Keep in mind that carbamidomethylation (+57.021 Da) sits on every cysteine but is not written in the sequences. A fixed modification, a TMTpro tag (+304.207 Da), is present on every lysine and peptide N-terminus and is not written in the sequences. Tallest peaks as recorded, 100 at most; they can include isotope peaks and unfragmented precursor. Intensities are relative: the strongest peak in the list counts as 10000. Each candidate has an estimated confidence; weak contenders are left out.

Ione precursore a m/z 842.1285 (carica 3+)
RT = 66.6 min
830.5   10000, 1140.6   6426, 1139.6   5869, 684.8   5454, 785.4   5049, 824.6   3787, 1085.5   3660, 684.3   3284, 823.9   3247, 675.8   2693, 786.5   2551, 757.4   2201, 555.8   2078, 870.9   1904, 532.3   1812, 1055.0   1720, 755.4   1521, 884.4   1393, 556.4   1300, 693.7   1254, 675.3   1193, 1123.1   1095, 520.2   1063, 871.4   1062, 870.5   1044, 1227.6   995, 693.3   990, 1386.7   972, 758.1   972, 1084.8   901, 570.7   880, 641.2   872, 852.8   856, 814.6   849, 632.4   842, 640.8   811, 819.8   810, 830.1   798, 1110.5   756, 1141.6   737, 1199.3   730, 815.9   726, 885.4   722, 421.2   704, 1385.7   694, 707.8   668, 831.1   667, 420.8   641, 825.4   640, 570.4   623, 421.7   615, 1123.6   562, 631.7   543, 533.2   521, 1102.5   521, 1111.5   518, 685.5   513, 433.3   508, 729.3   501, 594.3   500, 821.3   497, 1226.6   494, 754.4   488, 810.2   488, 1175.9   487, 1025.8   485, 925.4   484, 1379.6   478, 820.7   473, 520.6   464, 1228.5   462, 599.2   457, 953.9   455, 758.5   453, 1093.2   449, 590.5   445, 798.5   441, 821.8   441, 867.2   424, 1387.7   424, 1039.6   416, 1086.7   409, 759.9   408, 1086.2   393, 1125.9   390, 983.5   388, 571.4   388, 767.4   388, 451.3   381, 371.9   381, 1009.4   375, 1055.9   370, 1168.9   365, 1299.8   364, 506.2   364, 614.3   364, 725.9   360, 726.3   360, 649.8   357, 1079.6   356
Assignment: QVPQPAGGASTSPSAVPVLTAER
Chance of being right: 90%
Alternative assignments: none
Chemical formula: C103[13C]7H183N29[15N]2O36 | Monoisotopic mass: 2523.3618 Da | Mass error: +0.8 ppm | Share of listed intensity explained: 29% | Bond coverage: 8 of 22 | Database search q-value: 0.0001 | Protein: Chromosome (Plasmid) partitioning protein ParB (KY5_4056c, A0A291QC70) | Protein positions: 24-46 | Neutral mass: 2523.364 Da | Residues whose order the peaks leave open: P3-Q4, P5-G8, S10-T11, P13-V16, P17-R23
Fragment ions:
433.3,b1
532.3,b2
533.2,b2 13C
555.8,b9++
570.7,y11++
640.8,b11-H2O++
649.8,b11++
684.3,b12-H2O++
693.7,b12++
757.4,b4
767.4,y7-H2O
785.4,y7
786.5,y7 13C
870.9,b16++
884.4,y8 or y19++
1039.6,b8
1110.5,b9
1111.5,b9 13C
1139.6,y11
1226.6,y12
1385.7,b12

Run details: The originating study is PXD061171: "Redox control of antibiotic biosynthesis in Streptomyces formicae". Taxon: Streptomyces formicae. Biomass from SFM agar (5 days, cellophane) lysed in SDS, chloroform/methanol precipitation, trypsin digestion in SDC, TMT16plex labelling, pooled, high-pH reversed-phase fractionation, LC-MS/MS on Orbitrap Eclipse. Enzyme: trypsin. MS instrument: Orbitrap Eclipse | fragmentation: CID. Expect fragment mass errors of up to 0.5 m/z.